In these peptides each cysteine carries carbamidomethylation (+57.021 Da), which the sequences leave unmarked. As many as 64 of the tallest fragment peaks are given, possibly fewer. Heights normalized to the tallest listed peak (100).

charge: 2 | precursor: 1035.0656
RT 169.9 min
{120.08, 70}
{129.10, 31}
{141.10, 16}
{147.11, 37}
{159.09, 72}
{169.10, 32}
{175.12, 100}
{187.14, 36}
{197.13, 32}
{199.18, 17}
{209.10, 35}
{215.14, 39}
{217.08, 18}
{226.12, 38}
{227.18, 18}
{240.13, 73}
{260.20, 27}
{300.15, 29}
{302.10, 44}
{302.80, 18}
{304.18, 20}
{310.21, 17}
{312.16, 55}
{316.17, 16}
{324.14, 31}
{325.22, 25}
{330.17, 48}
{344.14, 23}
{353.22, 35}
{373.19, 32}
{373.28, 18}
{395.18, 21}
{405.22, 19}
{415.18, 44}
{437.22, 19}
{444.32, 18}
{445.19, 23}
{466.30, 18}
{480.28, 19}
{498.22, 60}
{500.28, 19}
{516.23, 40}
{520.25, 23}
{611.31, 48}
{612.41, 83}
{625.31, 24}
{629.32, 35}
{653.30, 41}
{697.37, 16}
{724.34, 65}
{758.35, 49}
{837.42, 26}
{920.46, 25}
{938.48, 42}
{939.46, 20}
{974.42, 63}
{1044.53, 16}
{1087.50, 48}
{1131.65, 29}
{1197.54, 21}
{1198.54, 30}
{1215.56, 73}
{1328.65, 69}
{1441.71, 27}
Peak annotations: 147.11 y1; 260.20 y2; 373.28 y3; 444.32 y4; 612.41 y6; 1131.65 y10; 217.08 b2; 330.17 b3; 653.30 b5; 724.34 b6; 837.42 b7; 938.48 b8; 129.10 y1-18; 312.16 b3-18; 920.46 b8-18; 625.31 a5; 240.13 internal PAA; 316.17 internal FPA; 353.22 internal PAAL; 373.19 internal PQF; 395.18 internal WHA; 466.30 internal PAALL; 520.25 internal PQFF; 120.08 Imm-F; 159.09 Imm-W
What it could be:
1. DTLWHALTPQFFPAALLK 0.99
PTMs: none; Molecular formula: C101H149N23O24; Calculated mass: 2068.1146 Da; Matched intensity: 42%; Bonds covered: 11 of 17; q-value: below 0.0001; Protein: 2-C-methyl-D-erythritol 4-phosphate cytidylyltransferase (ispD, B4F227); Location: 169-186; Precursor neutral mass: 2068.117 Da; Stretches of unproven order: D1-T2, W4-H5, P9-F12, P13-A14
Likely also present: ITLDDALIQLSEGTYFDR [z=2] - 175.12 y1; 215.14 b2; 437.22 y3; 758.35 y6; 974.42 y8; 1087.50 y9; 1215.56 y10; 1328.65 y11

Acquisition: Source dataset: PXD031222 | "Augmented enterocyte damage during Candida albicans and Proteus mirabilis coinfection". The study covers Candida albicans and Proteus mirabilis HI4320. Proteins were proteolysed with trypsin. The measurements were made on Q Exactive HF.